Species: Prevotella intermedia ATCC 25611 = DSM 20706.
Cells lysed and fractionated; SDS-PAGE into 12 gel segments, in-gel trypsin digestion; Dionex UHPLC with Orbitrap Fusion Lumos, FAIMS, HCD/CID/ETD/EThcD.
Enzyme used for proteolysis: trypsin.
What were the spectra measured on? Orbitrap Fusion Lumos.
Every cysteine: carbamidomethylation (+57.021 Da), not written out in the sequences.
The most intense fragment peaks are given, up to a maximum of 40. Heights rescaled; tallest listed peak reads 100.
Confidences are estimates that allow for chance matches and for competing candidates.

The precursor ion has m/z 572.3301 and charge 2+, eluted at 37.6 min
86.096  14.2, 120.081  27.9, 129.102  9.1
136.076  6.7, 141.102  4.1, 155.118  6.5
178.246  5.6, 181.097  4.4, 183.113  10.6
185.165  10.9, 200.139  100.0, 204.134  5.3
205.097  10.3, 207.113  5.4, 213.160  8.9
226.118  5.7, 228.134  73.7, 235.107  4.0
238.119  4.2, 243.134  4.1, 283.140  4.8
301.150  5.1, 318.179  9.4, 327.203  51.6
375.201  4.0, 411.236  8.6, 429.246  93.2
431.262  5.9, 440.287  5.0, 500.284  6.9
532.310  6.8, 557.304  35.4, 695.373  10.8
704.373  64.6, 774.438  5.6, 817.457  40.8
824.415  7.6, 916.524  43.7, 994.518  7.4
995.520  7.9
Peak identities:
204.13: y2 +GK
429.25: y5 +PGA
500.28: y6 +A
557.30: y7 +G
704.37: y8 +F
817.46: y9 +I
916.52: y10 +V
228.13: b2 +NI
327.20: b3 +V
440.29: b4 +I
129.10: y1-H2O
200.14: a2
185.17: internal IV-CO
205.10: internal FG
213.16: internal IV
226.12: internal GAP
283.14: internal GAPG
318.18: internal IFG
86.10: immonium L/I
120.08: immonium F
Sequence: NIVIFGAPGAGK, 99%
Modified residues: none
Theoretical neutral mass: 1142.6448 Da
Precursor error: +0.7 ppm
From protein: Adenylate kinase (adk, A0A0H5B5V6)
Precursor neutral mass: 1142.646 Da
Residues whose order the peaks leave open: N1-I2, P8-A10, G11-K12